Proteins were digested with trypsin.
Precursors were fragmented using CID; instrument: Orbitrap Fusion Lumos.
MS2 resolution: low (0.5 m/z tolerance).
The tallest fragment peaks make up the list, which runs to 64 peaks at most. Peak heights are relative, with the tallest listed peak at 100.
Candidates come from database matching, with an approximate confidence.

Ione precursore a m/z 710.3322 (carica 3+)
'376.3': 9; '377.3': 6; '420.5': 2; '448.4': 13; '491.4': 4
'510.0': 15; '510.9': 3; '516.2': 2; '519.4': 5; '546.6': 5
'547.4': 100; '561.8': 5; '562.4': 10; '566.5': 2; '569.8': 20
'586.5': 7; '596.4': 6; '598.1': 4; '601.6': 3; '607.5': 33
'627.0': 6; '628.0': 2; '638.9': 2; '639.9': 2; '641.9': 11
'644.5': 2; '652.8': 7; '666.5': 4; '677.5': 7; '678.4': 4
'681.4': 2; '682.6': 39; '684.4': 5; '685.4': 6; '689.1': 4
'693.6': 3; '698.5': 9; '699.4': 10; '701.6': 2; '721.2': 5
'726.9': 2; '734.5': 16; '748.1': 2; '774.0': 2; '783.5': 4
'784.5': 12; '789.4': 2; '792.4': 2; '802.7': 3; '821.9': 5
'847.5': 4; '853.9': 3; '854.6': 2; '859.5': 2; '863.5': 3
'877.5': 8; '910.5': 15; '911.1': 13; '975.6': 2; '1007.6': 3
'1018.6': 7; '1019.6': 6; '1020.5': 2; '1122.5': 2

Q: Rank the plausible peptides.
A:
#1 (tmt)-HDFC(cam)WM(ox)C(cam)LGDWK(tmt) [0.99]

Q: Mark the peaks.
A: 376.3 = y1; 561.8 = b6(2+); 562.4 = y2; 641.9 = b7(2+); 677.5 = y3; 678.4 = y3 13C; 698.5 = b8(2+); 726.9 = b9(2+); 734.5 = y4; 784.5 = b10(2+); 789.4 = b4; 847.5 = y5; 877.5 = b11(2+); 1007.6 = y6; 1122.5 = b6

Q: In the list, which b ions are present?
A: b4, b6, b7, b8, b9, b10 and b11.

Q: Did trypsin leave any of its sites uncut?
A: Zero missed sites.